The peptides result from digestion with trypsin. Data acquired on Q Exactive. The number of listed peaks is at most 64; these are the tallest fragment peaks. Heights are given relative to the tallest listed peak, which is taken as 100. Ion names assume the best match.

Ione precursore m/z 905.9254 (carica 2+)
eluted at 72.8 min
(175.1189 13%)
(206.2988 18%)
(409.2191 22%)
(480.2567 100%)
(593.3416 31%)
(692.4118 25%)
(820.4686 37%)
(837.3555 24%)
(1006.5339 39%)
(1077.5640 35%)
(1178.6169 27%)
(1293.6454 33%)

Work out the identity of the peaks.
y1 175.1189, y3 409.2191, y4 480.2567, y5 593.3416, y6 692.4118, y7 820.4686, y8 1006.5339, y9 1077.5640, y10 1178.6169, y11 1293.6454

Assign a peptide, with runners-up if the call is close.
ETADTDTAE[Carbamidomethyl]QVIASFR (90%)

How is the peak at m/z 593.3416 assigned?
Ion: y5. m/z: 593.3416. Corresponds to the last 5 residues (IASFR), charge 1+.

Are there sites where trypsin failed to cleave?
It has none.

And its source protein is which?
Alpha-actinin-2 (Actn2, Q9JI91), residues 821 to 836.